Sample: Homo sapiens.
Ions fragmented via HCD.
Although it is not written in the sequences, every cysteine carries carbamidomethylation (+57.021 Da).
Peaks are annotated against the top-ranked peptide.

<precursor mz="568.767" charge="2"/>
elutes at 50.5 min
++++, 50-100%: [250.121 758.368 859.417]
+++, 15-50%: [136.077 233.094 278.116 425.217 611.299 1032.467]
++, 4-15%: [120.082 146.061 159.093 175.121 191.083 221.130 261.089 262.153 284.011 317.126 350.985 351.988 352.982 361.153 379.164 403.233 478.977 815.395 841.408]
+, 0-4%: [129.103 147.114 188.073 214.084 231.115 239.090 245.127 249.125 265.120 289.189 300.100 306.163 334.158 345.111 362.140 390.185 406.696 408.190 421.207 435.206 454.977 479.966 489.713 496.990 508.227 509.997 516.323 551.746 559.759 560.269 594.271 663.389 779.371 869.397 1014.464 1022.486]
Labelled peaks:
175.12 y1+
262.15 y2+
425.22 y3+
611.30 y4+
758.37 y5+
859.42 y6+
1022.49 y7+
278.12 b2+
379.16 b3+
245.13 y2-NH3+
408.19 y3-NH3+
594.27 y4-NH3+
841.41 y6-H2O+
421.21 y6-H2O++
261.09 b2-NH3+
361.15 b3-H2O+
362.14 b3-NH3+
508.23 b4-H2O+
250.12 a2+
559.76 p-H2O++
221.13 internal-TF-CO
231.12 internal-TF-H2O
249.13 internal-TF
265.12 internal-YT
306.16 internal-FW-CO
334.16 internal-FW
435.21 internal-TFW
120.08 imm(F)
136.08 imm(Y)
159.09 imm(W)
Sequence: NYTFWYSR (confidence 99%)
PTMs: none
Molecular formula: C55H69N13O14
Calculated mass: 1135.5087 Da
Source protein: Eukaryotic translation initiation factor 4E type 2 (EIF4E2, O60573)
Position in protein: 59-66
Protein's organism: Homo sapiens
Order taken from the database: none